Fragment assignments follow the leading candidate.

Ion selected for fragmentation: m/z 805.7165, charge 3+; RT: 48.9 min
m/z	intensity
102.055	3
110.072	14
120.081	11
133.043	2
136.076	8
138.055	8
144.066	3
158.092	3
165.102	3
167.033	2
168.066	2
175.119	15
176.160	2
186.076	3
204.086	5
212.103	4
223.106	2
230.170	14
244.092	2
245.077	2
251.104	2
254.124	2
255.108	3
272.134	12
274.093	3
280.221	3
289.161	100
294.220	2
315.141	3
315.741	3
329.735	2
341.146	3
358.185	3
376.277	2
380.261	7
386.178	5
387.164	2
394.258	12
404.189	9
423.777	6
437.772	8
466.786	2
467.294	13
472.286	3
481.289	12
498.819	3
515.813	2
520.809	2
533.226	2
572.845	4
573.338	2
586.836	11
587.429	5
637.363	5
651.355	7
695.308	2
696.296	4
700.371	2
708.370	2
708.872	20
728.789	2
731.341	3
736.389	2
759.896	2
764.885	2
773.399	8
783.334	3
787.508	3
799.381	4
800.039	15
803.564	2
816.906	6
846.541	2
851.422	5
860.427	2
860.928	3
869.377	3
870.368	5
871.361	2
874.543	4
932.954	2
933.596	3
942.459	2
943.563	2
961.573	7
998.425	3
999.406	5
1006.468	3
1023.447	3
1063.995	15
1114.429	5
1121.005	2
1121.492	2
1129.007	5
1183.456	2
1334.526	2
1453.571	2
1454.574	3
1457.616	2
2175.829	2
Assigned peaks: 102.055 -> immonium E, 136.076 -> immonium Y, 158.092 -> y1-NH3, 175.119 -> y1, 212.103 -> internal-PN, 223.106 -> internal-SY-CO, 230.170 -> tag ion, 244.092 -> internal-NE, 245.077 -> internal-ED, 251.104 -> internal-SY, 272.134 -> y2-NH3, 289.161 -> y2, 294.220 -> b1(2+), 329.735 -> b2(2+), 341.146 -> internal-PNE, 386.178 -> y3-H2O, 387.164 -> y3-NH3, 394.258 -> b3(2+), 404.189 -> y3, 437.772 -> b4(2+), 472.286 -> b5-H2O(2+), 481.289 -> b5(2+), 520.809 -> b6-H2O(2+), 533.226 -> y4, 586.836 -> b7(2+), 587.429 -> b1, 651.355 -> b8(2+), 696.296 -> y5, 700.371 -> b9-NH3(2+), 708.872 -> b9(2+), 764.885 -> b10-NH3(2+), 773.399 -> b10(2+), 783.334 -> y6, 787.508 -> b3, 800.039 -> parent-NH3(3+), 816.906 -> b11(2+), 846.541 -> a4, 851.422 -> b12-H2O(2+), 860.427 -> b12(2+), 860.928 -> b12(2+) 13C, 870.368 -> y7, 874.543 -> b4, 932.954 -> b13-H2O(2+), 943.563 -> b5-H2O, 961.573 -> b5, 999.406 -> y8, 1006.468 -> b14(2+), 1063.995 -> b15(2+), 1114.429 -> y9, 1121.005 -> b16(2+), 1454.574 -> y12
Peptide call: (tmt)-K(tmt)AESSPNEDESSYEN(deam)NR - secure
Precursor error: +1.5 ppm | Explained intensity: 68% | Backbone bonds with an ion: 15 of 16 | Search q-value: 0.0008 | Source protein: SPARC (SPARCL1, A0A8P0PH25) | Position in protein: 427-443 | Order not shown by the fragments: P6-N7

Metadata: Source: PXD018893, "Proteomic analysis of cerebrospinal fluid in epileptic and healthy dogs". Sample source (organism): Canis lupus familiaris. Recorded for this sample: material: cerebrospinal fluid. Digested with trypsin. Instrument for these spectra: Q Exactive Plus.